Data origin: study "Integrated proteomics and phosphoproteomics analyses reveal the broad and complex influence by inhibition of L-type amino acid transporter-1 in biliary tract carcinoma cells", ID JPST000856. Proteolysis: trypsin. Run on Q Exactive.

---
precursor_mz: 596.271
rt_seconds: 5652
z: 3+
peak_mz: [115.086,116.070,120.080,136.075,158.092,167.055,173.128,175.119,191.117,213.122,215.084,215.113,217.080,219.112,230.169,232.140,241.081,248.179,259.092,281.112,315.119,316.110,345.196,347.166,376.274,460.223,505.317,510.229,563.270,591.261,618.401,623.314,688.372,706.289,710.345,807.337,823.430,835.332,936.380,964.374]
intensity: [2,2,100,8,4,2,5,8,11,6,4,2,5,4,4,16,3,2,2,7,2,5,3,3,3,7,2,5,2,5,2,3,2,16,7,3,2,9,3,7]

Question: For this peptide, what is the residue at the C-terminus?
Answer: Residue: arginine (R).

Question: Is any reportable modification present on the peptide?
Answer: Yes, modified as follows: a TMT 6/10/11-plex tag on the N-terminus.

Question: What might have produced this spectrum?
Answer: [TMT6plex]-DDMDEEISIYDGR
Confidence: almost certain

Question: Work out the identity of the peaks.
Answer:
  136.075 Imm-Y
  158.092 y1-NH3
  175.119 y1
  215.113 y2-NH3
  230.169 tag ion
  232.140 y2
  345.196 b1
  347.166 y3
  460.223 b2
  510.229 y4
  563.270 a3
  591.261 b3
  623.314 y5
  706.289 b4
  710.345 y6
  807.337 a5
  823.430 y7
  835.332 b5
  936.380 a6
  964.374 b6

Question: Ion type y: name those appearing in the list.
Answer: y1, y2, y3, y4, y5, y6 and y7.